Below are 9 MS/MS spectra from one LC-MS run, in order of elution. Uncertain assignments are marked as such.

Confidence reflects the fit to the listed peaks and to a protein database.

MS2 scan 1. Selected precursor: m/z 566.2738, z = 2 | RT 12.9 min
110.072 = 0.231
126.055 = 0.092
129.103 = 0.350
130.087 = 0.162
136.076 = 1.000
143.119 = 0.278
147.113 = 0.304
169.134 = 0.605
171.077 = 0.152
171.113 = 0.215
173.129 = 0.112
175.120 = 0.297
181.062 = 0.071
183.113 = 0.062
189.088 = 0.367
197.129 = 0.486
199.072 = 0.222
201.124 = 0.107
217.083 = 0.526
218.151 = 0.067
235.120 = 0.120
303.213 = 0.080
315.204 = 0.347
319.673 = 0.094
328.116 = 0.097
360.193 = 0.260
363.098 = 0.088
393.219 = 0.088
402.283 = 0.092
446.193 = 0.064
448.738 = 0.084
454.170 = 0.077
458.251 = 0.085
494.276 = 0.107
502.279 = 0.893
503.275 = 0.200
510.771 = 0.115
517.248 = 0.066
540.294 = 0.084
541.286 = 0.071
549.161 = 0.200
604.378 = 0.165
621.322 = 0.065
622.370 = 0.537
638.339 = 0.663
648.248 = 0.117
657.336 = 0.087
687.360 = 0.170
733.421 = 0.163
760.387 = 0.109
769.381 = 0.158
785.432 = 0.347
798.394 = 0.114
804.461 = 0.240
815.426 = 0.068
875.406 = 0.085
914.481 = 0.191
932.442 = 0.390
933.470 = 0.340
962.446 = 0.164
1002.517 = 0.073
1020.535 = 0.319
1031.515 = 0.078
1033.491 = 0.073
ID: ESEYGYVRK isolated at M+1
Estimated confidence: 0.90
Lower-ranked matches: none close
PTMs: none
Formula: C50H75N13O17
Stretches of unproven order: E1-S2, G5-Y6
Marked peaks: 147.113 -> y1; 303.213 -> y2; 402.283 -> y3; 622.370 -> y5; 785.432 -> y6; 393.219 -> y6(2+); 914.481 -> y7; 217.083 -> b2; 129.103 -> y1-18; 130.087 -> y1-17; 448.738 -> y7-18(2+); 199.072 -> b2-18; 328.116 -> b3-18; 189.088 -> a2; 136.076 -> Y immonium

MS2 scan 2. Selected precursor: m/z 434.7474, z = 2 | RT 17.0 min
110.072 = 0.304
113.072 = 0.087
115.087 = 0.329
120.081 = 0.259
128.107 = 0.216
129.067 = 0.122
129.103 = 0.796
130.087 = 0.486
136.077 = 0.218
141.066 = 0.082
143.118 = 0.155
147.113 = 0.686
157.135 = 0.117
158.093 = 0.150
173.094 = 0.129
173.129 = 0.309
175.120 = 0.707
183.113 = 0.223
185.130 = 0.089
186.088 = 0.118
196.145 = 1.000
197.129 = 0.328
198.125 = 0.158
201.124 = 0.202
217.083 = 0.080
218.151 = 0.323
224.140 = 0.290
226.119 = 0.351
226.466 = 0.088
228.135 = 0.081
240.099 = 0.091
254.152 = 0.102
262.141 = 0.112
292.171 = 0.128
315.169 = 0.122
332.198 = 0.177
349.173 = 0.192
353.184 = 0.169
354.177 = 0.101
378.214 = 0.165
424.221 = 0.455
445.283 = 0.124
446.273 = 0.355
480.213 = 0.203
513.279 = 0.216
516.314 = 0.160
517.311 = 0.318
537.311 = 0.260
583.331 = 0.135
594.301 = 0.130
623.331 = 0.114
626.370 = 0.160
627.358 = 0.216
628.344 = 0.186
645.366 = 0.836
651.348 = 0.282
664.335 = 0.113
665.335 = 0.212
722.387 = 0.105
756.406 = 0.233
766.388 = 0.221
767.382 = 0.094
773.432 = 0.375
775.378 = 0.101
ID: QIE[Dehydrated]ALNAK
Estimated confidence: 0.65
Lower-ranked matches: none close
Marked peaks: 147.113 -> y1; 218.151 -> y2; 332.198 -> y3; 445.283 -> y4; 516.314 -> y5; 627.358 -> y6; 353.184 -> b3; 424.221 -> b4; 537.311 -> b5; 651.348 -> b6; 722.387 -> b7; 129.103 -> y1-18; 130.087 -> y1-17; 201.124 -> y2-17; 315.169 -> y3-17; 224.140 -> b2-18

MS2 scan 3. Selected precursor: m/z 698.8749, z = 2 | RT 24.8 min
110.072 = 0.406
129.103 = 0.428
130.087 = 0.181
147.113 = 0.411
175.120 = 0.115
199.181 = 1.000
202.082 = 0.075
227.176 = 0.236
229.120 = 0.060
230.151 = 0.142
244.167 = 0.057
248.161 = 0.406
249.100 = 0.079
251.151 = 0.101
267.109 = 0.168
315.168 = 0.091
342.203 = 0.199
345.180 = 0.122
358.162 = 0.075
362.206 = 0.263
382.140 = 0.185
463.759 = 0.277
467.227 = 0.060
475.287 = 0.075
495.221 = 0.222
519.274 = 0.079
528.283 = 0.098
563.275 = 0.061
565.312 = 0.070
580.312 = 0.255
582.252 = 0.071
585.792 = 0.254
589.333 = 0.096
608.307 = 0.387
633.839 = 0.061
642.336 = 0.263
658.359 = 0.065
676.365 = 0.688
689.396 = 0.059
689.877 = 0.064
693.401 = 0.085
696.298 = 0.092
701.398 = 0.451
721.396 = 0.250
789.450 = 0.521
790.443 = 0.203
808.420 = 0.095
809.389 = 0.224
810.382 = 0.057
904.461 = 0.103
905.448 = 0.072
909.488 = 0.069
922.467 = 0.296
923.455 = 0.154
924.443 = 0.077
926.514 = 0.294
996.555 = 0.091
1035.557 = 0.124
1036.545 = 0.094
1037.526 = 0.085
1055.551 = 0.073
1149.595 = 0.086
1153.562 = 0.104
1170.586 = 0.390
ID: IIDEHLSNINTK
Estimated confidence: 0.75
Lower-ranked matches: none close
Marked peaks: 147.113 -> y1; 248.161 -> y2; 362.206 -> y3; 475.287 -> y4; 589.333 -> y5; 676.365 -> y6; 789.450 -> y7; 926.514 -> y8; 463.759 -> y8(2+); 1055.551 -> y9; 528.283 -> y9(2+); 1170.586 -> y10; 585.792 -> y10(2+); 642.336 -> y11(2+); 227.176 -> b2; 342.203 -> b3; 608.307 -> b5; 721.396 -> b6; 808.420 -> b7; 922.467 -> b8; 1035.557 -> b9; 1149.595 -> b10; 129.103 -> y1-18; 130.087 -> y1-17; 230.151 -> y2-18; 345.180 -> y3-17; 658.359 -> y6-18; 909.488 -> y8-17; 519.274 -> y9-18(2+); 1153.562 -> y10-17; 904.461 -> b8-18; 905.448 -> b8-17; 199.181 -> a2; 580.312 -> a5; 693.401 -> a6; 689.877 -> p-18(2+); 202.082 -> SN internal; 229.120 -> ID internal; 249.100 -> EH-18 internal; 251.151 -> HL internal; 267.109 -> EH internal; 315.168 -> LSN internal; 358.162 -> IDE internal; 382.140 -> DEH internal; 467.227 -> EHLS internal; 495.221 -> IDEH internal; 110.072 -> H immonium

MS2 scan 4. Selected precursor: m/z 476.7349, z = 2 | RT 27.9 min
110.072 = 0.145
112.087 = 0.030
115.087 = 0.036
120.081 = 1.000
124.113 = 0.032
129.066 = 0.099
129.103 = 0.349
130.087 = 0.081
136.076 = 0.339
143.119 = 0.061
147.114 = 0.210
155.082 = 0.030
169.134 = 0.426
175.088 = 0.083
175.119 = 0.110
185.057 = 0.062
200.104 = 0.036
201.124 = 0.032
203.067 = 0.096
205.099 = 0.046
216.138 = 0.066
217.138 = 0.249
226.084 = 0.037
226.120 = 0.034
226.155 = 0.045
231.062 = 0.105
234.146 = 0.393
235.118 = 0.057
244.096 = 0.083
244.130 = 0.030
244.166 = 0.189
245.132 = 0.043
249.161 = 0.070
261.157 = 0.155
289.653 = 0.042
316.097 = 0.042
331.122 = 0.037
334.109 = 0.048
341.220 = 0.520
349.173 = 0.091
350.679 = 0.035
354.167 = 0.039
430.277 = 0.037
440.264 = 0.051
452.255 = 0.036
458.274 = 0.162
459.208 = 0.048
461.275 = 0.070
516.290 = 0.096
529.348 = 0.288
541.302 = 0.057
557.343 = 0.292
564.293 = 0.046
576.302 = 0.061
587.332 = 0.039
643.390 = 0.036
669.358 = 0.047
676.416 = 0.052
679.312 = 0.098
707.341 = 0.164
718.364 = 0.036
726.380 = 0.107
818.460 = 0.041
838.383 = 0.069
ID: LMMDSINK isolated at M+1
Estimated confidence: 0.95
Lower-ranked matches: none close
PTMs: none
Formula: C39H70N10O13S2
Stretches of unproven order: S5-I6
Marked peaks: 147.114 -> y1; 261.157 -> y2; 461.275 -> y4; 576.302 -> y5; 707.341 -> y6; 838.383 -> y7; 245.132 -> b2; 129.103 -> y1-18; 130.087 -> y1-17; 244.130 -> y2-17; 217.138 -> a2

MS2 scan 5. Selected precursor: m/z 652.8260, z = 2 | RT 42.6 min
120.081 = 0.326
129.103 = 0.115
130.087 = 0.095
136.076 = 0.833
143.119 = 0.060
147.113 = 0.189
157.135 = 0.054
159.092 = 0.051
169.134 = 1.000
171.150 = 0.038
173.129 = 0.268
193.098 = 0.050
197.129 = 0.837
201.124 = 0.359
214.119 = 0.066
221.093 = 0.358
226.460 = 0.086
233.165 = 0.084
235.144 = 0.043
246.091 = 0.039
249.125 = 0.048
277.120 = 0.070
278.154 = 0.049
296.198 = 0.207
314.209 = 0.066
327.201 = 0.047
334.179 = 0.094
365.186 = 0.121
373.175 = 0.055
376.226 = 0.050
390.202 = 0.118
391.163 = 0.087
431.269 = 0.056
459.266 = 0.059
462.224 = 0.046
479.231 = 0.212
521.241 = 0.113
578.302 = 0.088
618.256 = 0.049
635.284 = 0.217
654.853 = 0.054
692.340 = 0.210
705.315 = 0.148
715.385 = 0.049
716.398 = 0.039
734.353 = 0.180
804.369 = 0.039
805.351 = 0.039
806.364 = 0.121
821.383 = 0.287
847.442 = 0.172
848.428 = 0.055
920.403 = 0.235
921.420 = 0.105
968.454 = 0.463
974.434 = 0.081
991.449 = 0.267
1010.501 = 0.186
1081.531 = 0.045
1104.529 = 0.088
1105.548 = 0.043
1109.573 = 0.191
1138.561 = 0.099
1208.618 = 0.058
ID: YGIFENVNSMK isolated at M+3
Estimated confidence: 0.90
Lower-ranked matches: none close
PTMs: none
Formula: C58H88N14O18S
Stretches of unproven order: none
Marked peaks: 147.113 -> y1; 278.154 -> y2; 365.186 -> y3; 479.231 -> y4; 578.302 -> y5; 692.340 -> y6; 821.383 -> y7; 968.454 -> y8; 1081.531 -> y9; 1138.561 -> y10; 221.093 -> b2; 334.179 -> b3; 129.103 -> y1-18; 130.087 -> y1-17; 806.364 -> b7-17; 193.098 -> a2; 390.202 -> IFE internal; 391.163 -> FEN internal; 120.081 -> F immonium; 136.076 -> Y immonium

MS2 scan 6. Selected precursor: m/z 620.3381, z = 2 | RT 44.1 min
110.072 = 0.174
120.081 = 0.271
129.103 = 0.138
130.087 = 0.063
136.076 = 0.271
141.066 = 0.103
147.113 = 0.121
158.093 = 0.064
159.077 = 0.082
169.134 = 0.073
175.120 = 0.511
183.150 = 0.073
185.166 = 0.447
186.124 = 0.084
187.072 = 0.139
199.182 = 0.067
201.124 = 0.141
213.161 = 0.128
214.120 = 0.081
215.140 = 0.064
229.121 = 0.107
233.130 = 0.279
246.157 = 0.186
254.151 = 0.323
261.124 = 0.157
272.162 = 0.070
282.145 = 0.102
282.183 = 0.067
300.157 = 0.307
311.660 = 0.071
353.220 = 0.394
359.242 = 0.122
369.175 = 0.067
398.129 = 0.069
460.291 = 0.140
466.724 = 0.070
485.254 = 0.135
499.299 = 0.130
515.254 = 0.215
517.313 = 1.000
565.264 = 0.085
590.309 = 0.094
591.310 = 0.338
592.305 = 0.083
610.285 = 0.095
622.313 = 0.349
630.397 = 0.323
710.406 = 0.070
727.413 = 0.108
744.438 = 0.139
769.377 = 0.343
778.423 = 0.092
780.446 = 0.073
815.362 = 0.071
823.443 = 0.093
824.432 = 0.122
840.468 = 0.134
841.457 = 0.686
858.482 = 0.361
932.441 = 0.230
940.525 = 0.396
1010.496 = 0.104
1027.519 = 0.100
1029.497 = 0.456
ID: ADLVN[Ammonia-loss]NLGTIAR
Estimated confidence: 0.70
Lower-ranked matches: ADLVNN[Ammonia-loss]LGTIAR (prob. 0.05)
The fragments leave the site open.
Marked peaks under the best match: 175.120 -> y1; 246.157 -> y2; 359.242 -> y3; 460.291 -> y4; 517.313 -> y5; 630.397 -> y6; 744.438 -> y7; 841.457 -> y8; 940.525 -> y9; 187.072 -> b2; 300.157 -> b3; 610.285 -> b6; 158.093 -> y1-17; 499.299 -> y5-18; 727.413 -> y7-17; 823.443 -> y8-18; 824.432 -> y8-17; 282.145 -> b3-18; 159.077 -> a2; 272.162 -> a3

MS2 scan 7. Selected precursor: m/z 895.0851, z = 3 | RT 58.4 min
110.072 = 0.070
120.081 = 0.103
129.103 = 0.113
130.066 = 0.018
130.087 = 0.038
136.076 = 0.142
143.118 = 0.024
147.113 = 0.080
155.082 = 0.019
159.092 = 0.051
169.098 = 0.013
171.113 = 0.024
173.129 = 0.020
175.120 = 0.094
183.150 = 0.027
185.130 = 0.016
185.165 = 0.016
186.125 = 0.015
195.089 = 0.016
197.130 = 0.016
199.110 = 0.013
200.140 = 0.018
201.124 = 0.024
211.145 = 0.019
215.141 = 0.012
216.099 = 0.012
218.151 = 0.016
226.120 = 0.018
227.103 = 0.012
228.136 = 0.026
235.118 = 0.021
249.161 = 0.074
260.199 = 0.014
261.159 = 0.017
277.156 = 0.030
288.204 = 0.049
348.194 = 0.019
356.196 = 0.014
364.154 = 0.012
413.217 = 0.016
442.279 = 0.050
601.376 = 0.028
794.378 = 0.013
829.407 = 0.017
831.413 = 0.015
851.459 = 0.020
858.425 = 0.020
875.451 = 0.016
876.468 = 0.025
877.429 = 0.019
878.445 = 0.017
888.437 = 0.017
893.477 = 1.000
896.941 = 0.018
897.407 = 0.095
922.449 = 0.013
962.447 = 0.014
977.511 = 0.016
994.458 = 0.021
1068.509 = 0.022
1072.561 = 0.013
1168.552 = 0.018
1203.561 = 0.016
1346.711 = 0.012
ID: YIAAEFGSWASFRPQYMTGSGNNK isolated at M+1
Estimated confidence: 0.85
Lower-ranked matches: none close
PTMs: none
Formula: C121H172N32O36S
Stretches of unproven order: Y1-I2, A4-F6, G7-S8, A10-N22
Marked peaks: 147.113 -> y1; 261.159 -> y2; 829.407 -> y15(2+); 922.449 -> y16(2+); 994.458 -> y18(2+); 1203.561 -> y22(2+); 277.156 -> b2; 348.194 -> b3; 129.103 -> y1-18; 130.087 -> y1-17; 249.161 -> a2; 120.081 -> F immonium; 136.076 -> Y immonium; 159.092 -> W immonium

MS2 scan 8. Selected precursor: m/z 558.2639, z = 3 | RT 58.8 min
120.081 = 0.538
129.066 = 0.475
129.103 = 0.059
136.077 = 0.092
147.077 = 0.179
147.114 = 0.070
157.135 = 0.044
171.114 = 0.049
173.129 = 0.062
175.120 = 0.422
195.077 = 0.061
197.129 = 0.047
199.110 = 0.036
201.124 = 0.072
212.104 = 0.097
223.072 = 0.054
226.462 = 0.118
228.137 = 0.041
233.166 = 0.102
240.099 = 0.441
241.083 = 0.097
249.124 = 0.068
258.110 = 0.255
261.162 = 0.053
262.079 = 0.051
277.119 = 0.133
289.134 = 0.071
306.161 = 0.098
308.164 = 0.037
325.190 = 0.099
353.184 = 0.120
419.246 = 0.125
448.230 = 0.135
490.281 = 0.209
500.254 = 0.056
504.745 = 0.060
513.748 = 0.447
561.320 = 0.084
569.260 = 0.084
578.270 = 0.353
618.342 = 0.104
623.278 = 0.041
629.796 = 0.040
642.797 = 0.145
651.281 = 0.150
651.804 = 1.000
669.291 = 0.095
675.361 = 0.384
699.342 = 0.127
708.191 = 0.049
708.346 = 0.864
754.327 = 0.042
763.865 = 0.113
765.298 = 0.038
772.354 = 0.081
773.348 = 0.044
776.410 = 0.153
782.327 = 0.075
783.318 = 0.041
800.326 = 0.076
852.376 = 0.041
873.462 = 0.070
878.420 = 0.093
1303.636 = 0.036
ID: EQIFEMPTGGAAIMR and a sodium ion in place of a proton (+21.982 Da), position not fixed by the fragments
Estimated confidence: 0.90
Lower-ranked matches: none close
Marked peaks: 175.120 -> y1; 306.161 -> y2; 419.246 -> y3; 490.281 -> y4; 561.320 -> y5; 618.342 -> y6; 675.361 -> y7; 776.410 -> y8; 873.462 -> y9; 578.270 -> y11(2+); 651.804 -> y12(2+); 708.346 -> y13(2+); 258.110 -> b2; 669.291 -> b5; 800.326 -> b6; 289.134 -> y2-17; 569.260 -> y11-18(2+); 642.797 -> y12-18(2+); 699.342 -> y13-18(2+); 763.865 -> y14-17(2+); 240.099 -> b2-18; 241.083 -> b2-17; 353.184 -> b3-18; 500.254 -> b4-18; 651.281 -> b5-18; 782.327 -> b6-18; 129.066 -> GA internal; 171.114 -> PT-28 internal; 199.110 -> PT internal; 233.166 -> IF-28 internal; 261.162 -> IF internal; 120.081 -> F immonium

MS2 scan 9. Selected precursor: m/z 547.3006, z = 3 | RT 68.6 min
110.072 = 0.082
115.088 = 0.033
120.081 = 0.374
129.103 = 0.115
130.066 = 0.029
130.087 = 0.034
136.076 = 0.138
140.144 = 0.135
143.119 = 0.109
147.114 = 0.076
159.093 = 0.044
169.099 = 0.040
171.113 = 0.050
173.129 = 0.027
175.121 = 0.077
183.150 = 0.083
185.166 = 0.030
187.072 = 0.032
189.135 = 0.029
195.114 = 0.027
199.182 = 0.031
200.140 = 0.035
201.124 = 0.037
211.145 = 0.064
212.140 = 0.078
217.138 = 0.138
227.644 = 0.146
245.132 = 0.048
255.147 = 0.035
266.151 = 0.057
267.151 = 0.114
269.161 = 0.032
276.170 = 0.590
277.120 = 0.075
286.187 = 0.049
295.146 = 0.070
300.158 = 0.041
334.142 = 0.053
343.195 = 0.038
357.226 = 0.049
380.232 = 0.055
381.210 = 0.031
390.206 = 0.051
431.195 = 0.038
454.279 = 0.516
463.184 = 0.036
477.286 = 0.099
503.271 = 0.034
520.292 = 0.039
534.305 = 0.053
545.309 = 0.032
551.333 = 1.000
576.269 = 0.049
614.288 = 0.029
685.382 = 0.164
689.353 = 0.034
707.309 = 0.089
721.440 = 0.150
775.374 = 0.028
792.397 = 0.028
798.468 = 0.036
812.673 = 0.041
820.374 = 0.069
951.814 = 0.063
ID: MLGEFELVGIPPAPR[Methyl]
Estimated confidence: 0.85
Lower-ranked matches: none close
PTMs: methylation on R15
Formula: C76H122N18O20S
Precursor error: -0.2 ppm
Stretches of unproven order: M1-L2, G3-E4, F5-E6, L7-V8, G9-I10
Marked peaks: 189.135 -> y1; 286.187 -> y2; 357.226 -> y3; 454.279 -> y4; 227.644 -> y4(2+); 551.333 -> y5; 276.170 -> y5(2+); 721.440 -> y7; 245.132 -> b2; 431.195 -> b4; 707.309 -> b6; 269.161 -> y2-17; 534.305 -> y5-17; 217.138 -> a2; 143.119 -> LG-28 internal; 169.099 -> PA internal; 171.113 -> LG internal; 183.150 -> IP-28 internal; 187.072 -> GE internal; 195.114 -> PP internal; 211.145 -> IP internal; 266.151 -> PPA internal; 277.120 -> EF internal; 300.158 -> LGE internal; 334.142 -> GEF internal; 390.206 -> FEL internal; 463.184 -> GEFE internal; 120.081 -> F immonium

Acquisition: Enzyme used for proteolysis: trypsin. Fragmentation method: HCD.